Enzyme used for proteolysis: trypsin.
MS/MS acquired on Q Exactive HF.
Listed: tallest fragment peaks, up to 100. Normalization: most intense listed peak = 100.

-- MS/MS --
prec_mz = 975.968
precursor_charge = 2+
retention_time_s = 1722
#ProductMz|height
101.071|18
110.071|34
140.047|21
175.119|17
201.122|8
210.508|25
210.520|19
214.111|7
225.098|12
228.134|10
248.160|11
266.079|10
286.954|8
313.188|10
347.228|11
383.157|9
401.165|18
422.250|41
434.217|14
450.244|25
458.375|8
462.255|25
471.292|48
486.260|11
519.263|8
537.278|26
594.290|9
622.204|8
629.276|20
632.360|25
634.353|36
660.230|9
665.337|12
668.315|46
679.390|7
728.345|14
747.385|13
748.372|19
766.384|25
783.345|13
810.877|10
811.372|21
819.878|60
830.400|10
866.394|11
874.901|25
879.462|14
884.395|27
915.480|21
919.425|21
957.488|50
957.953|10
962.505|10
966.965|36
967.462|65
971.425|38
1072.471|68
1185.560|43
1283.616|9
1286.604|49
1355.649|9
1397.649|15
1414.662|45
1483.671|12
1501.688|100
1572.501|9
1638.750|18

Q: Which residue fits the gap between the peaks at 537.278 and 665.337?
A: The spacing comes out at 128.059. That corresponds to glutamine (Q), residue mass 128.059.

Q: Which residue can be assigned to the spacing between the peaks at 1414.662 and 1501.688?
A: The gap amounts to 87.026; the matching residue is serine (S) at residue mass 87.032.

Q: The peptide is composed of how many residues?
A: 17 residues.

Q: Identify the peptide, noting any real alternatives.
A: LAQHSQTLTSTDAYC[Carbamidomethyl]VR [0.99]

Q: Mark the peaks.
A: Q immonium at 101.071 | H immonium at 110.071 | y1 at 175.119 | internal HS at 225.098 | b3 at 313.188 | a4 at 422.250 | y3 at 434.217 | b4 at 450.244 | b5-H2O at 519.263 | b5 at 537.278 | b6 at 665.337 | y5 at 668.315 | b7-H2O at 748.372 | b7 at 766.384 | y6 at 783.345 | y14-H2O^2 at 810.877 | y14-NH3^2 at 811.372 | y14^2 at 819.878 | y15-H2O^2 at 874.901 | b8 at 879.462 | y7 at 884.395 | y16^2 at 919.425 | b9-H2O at 962.505 | p-H2O^2 at 966.965 | p-NH3^2 at 967.462 | y8 at 971.425 | y9 at 1072.471 | y10 at 1185.560 | b12 at 1283.616 | y11 at 1286.604 | y12-NH3 at 1397.649 | y12 at 1414.662 | y13-H2O at 1483.671 | y13 at 1501.688 | y14 at 1638.750

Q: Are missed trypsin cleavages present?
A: No missed sites.

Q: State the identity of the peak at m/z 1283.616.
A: The peak at m/z 1283.616 is b12: the first 12 residues (LAQHSQTLTSTD), charge 1+.

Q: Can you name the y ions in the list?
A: y1, y3, y5, y6, y7, y8, y9, y10, y11, y12, y13, y14 and y16.

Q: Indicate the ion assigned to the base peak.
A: The ion observed at m/z 1501.688 is y13. It represents the last 13 residues (SQTLTSTDAYCVR), charge 1+.